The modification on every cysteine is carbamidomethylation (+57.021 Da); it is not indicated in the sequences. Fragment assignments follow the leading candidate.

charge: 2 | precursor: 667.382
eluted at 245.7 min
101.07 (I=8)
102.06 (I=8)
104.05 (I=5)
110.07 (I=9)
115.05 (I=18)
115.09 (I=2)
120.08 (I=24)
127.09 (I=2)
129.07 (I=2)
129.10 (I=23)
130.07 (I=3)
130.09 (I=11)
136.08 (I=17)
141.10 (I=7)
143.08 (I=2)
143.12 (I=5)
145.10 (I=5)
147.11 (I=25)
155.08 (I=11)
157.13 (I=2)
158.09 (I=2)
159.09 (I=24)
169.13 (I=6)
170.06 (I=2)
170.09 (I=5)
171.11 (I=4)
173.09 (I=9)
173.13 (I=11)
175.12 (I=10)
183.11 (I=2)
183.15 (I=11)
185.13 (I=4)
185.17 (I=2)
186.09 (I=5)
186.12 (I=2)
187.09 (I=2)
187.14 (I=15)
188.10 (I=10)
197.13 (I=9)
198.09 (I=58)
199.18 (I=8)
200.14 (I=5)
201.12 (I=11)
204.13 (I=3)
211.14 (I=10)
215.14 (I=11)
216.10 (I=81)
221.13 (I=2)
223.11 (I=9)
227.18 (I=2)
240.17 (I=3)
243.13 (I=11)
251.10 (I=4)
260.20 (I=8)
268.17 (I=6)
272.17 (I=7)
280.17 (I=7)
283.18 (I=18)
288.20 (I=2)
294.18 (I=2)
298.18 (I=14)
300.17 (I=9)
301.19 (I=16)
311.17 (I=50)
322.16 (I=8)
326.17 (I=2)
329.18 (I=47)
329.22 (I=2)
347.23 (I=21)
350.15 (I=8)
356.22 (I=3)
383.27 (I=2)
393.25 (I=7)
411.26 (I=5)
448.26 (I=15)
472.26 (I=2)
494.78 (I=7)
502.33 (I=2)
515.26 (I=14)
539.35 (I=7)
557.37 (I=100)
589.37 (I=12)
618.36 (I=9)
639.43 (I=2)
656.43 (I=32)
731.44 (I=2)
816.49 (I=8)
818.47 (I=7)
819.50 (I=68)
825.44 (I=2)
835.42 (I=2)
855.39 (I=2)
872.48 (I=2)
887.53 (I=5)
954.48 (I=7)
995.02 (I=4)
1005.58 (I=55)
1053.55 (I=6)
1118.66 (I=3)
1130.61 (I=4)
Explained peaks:
  147.11 y1+
  260.20 y2+
  347.23 y3+
  557.37 y5+
  656.43 y6+
  819.50 y7+
  1005.58 y8+
  1118.66 y9+
  115.05 b1+
  216.10 b2+
  329.18 b3+
  515.26 b4+
  129.10 y1-H2O+
  130.09 y1-NH3+
  329.22 y3-H2O+
  539.35 y5-H2O+
  494.78 y8-NH3++
  198.09 b2-H2O+
  311.17 b3-H2O+
  188.10 a2+
  301.19 a3+
  169.13 VP-CO internal
  173.13 LS-CO internal
  183.11 LS-H2O internal
  183.15 PL-CO internal
  187.14 TL-CO internal
  197.13 VP internal
  201.12 LS internal
  211.14 PL internal
  215.14 TL internal
  272.17 LW-CO internal
  280.17 PLS-H2O internal
  298.18 PLS internal
  300.17 LW internal
  350.15 WY internal
  411.26 PLSL internal
  136.08 immonium Y
  159.09 immonium W
Best candidate: (+43.01)-ATLWYVPLSLK
Confidence in the match: secure
Mods: carbamylation on the N-terminus | Monoisotopic mass: 1332.7442 Da | Backbone bonds with an ion: 9 of 10 | Precursor neutral mass: 1332.749 Da

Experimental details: Organism: Homo sapiens. Recorded for this sample: material: cell line; strain: IGROV1CP. Digestion enzyme: trypsin. Ion dissociation was performed by HCD.